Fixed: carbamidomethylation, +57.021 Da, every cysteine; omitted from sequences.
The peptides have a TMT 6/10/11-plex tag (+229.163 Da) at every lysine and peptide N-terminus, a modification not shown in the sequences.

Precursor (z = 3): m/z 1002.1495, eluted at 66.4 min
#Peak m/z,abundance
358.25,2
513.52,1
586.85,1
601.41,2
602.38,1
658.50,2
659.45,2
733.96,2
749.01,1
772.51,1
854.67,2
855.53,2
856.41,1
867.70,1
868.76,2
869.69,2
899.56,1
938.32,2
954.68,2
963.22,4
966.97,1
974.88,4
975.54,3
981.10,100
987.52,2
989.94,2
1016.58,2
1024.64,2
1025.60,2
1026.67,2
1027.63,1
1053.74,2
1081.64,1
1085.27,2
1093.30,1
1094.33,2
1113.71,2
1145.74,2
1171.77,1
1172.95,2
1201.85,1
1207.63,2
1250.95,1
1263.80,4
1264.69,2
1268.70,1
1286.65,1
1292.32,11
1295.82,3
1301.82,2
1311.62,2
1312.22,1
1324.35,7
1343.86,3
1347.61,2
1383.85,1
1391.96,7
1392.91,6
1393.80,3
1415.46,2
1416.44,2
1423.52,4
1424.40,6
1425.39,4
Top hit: not identified
Measured neutral mass: 3003.427 Da

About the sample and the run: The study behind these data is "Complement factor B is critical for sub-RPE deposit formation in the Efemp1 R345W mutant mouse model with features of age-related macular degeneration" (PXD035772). The analysed material came from Mus musculus. Protease: trypsin. Precursors were fragmented using CID; instrument: Orbitrap Fusion Lumos. Fragment masses are of low resolution, good to about 0.5 m/z.